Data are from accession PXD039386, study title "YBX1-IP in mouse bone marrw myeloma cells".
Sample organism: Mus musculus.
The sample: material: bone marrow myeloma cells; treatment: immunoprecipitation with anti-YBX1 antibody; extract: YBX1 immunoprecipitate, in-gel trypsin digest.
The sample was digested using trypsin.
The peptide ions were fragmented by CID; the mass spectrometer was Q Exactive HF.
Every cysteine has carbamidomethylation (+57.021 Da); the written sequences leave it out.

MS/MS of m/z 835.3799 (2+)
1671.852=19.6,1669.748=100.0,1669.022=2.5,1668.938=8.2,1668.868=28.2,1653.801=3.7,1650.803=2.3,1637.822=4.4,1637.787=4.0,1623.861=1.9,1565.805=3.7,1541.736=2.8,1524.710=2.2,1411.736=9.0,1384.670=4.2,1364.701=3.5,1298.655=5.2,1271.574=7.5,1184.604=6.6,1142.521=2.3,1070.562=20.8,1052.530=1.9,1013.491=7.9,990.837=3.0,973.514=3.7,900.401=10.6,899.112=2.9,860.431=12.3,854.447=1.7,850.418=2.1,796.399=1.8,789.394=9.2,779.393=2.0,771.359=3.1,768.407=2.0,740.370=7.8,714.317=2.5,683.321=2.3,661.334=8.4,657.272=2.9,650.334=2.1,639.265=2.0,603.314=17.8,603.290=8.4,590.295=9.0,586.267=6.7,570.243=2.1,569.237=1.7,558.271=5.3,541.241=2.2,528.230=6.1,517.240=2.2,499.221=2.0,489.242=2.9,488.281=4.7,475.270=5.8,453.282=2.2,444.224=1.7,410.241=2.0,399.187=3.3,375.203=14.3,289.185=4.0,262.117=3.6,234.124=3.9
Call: [+27.9949]-QELEEICHDLEAR [good, 85%]
Mods: formylation on the N-terminus | Formula: C68H108N20O27S | Calculated monoisotopic mass: 1668.7413 Da | Matched intensity: 43% | Bond coverage: 9 of 12 | Source protein: Myosin-9 (Myh9, Q8VDD5) | Observed mass: 1668.745 Da
Ion assignments:
1671.852=19.6 "?",1669.748=100.0 "precursor",1669.022=2.5 "?",1668.938=8.2 "?",1668.868=28.2 "?",1653.801=3.7 "?",1650.803=2.3 "?",1637.822=4.4 "?",1637.787=4.0 "?",1623.861=1.9 "?",1565.805=3.7 "?",1541.736=2.8 "?",1524.710=2.2 "?",1411.736=9.0 "?",1384.670=4.2 "y(11)",1364.701=3.5 "?",1298.655=5.2 "?",1271.574=7.5 "y(10)",1184.604=6.6 "?",1142.521=2.3 "y(9)",1070.562=20.8 "?",1052.530=1.9 "?",1013.491=7.9 "y(8)",990.837=3.0 "?",973.514=3.7 "?",900.401=10.6 "y(7)",899.112=2.9 "?",860.431=12.3 "?",854.447=1.7 "?",850.418=2.1 "?",796.399=1.8 "?",789.394=9.2 "?",779.393=2.0 "?",771.359=3.1 "?",768.407=2.0 "?",740.370=7.8 "y(6)",714.317=2.5 "?",683.321=2.3 "?",661.334=8.4 "?",657.272=2.9 "b(5)",650.334=2.1 "?",639.265=2.0 "b(5)-H2O",603.314=17.8 "y(5)",603.290=8.4 "?",590.295=9.0 "?",586.267=6.7 "?",570.243=2.1 "?",569.237=1.7 "?",558.271=5.3 "?",541.241=2.2 "?",528.230=6.1 "b(4)",517.240=2.2 "?",499.221=2.0 "?",489.242=2.9 "?",488.281=4.7 "y(4)",475.270=5.8 "?",453.282=2.2 "?",444.224=1.7 "?",410.241=2.0 "?",399.187=3.3 "b(3)",375.203=14.3 "y(3)",289.185=4.0 "?",262.117=3.6 "?",234.124=3.9 "?"